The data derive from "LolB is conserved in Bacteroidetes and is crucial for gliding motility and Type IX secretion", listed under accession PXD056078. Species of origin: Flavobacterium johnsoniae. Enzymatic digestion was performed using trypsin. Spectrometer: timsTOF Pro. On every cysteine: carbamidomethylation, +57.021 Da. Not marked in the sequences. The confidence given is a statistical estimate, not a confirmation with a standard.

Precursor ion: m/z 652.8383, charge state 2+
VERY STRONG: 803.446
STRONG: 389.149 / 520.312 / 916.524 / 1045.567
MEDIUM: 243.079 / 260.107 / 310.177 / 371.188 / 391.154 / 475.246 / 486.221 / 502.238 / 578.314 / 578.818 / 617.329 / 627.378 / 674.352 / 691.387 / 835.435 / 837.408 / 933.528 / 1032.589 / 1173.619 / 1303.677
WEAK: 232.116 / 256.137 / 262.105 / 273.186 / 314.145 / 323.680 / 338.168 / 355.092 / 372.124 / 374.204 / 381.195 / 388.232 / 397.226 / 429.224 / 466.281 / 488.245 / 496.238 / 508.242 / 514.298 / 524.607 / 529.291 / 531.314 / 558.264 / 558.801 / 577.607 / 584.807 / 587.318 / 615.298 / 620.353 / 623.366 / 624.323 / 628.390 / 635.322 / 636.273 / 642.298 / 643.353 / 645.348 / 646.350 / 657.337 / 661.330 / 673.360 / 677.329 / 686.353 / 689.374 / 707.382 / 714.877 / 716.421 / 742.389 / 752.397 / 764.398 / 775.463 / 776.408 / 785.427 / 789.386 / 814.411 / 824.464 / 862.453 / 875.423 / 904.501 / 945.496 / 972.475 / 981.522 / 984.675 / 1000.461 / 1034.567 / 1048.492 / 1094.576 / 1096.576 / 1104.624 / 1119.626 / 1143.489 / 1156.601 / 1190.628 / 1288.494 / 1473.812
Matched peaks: 232.116 a2 | 243.079 b2-NH3 | 260.107 b2 | 310.177 y2 | 372.124 b3-NH3 | 374.204 PIY internal | 381.195 PWP internal | 389.149 b3 | 397.226 LPW internal | 502.238 b4 | 520.312 y4 | 578.314 y9-H2O++ | 587.318 y9++ | 657.337 PWPIY internal | 689.374 y5-NH3 | 803.446 y6 | 916.524 y7 | 1045.567 y8 | 1156.601 y9-NH3 | 1173.619 y9
Plausible peptides:
1. MQELPWPIYK (prob. 0.99)
PTMs: none | Molecular formula: C63H93N13O15S | Calculated monoisotopic mass: 1303.6635 Da | Precursor error: -1.1 ppm | Share of listed intensity explained: 49% | Bonds covered: 6 of 9 | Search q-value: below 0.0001 | From protein: L-Ala-D/L-amino acid epimerase (Fjoh_2168, A5FHW9) | Residues: 143-152
Another precursor seems to contribute: AMAVELAQFGIR/2 at m/z 653.35, with 620.353 y5 | 686.353 b7 | 691.387 y6 | 814.411 b8 | 1032.589 y9